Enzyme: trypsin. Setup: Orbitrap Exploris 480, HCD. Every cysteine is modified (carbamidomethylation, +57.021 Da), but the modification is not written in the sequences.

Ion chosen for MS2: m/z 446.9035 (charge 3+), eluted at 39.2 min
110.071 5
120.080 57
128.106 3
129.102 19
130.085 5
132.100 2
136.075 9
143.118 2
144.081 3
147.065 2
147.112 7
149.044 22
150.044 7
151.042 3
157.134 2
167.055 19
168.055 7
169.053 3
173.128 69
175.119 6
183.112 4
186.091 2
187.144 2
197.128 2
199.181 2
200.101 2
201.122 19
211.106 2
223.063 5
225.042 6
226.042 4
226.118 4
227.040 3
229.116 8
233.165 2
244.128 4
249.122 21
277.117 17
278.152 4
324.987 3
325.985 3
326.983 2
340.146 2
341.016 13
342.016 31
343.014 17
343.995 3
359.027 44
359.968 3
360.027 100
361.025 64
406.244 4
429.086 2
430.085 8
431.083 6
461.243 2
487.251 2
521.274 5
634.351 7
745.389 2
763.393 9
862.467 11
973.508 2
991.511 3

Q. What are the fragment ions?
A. {"y1": 147.112, "y2": 278.152, "y3": 406.244, "y4": 521.274, "y5": 634.351, "y6": 763.393, "y7": 862.467, "y8": 991.511, "b2": 201.122, "y1-H2O": 129.102, "y1-NH3": 130.085, "y6-H2O": 745.389, "y8-H2O": 973.508, "y8-H2O^2+": 487.251, "b2-H2O": 183.112, "a2": 173.128, "immonium F": 120.080}

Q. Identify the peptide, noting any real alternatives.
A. SLFEVEIDKMK
Match confidence: confident, 99%
Other candidates: n/a